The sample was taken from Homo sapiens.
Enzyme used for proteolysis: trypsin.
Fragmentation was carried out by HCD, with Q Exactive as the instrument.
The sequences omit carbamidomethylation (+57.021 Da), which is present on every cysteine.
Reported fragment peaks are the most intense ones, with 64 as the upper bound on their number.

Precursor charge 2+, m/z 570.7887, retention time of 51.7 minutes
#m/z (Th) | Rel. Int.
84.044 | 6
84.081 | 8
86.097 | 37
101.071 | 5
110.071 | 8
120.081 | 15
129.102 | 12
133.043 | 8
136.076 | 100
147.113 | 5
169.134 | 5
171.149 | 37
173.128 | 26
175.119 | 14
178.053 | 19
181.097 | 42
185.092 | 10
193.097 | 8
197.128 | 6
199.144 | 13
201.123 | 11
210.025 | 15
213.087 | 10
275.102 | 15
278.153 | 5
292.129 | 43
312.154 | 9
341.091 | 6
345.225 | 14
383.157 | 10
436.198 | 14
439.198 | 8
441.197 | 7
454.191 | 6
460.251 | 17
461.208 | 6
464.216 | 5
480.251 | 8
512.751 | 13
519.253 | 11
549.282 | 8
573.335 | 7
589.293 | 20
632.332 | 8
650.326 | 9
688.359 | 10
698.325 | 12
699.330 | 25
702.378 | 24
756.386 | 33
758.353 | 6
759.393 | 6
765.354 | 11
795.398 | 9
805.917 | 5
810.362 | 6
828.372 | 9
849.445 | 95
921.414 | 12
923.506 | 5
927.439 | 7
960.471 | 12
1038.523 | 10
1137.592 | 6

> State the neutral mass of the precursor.
Subtract 1.00728 from the m/z and multiply the result by 2: 1139.563 Da.

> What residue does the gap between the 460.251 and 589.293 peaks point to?
The gap equals 129.042 and corresponds to glutamate (E), which has a residue mass of 129.043.

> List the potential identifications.
YQFLEDAVR
Chance of being right: 99%
Other candidates: nothing close

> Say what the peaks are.
E-H2O immonium	84.044
L/I immonium	86.097
Q immonium	101.071
F immonium	120.081
Y immonium	136.076
y1	175.119
b2-NH3	275.102
b2	292.129
y3	345.225
b3	439.198
y4	460.251
y8-H2O 2+	480.251
y5	589.293
y6	702.378
y7	849.445
y8-NH3	960.471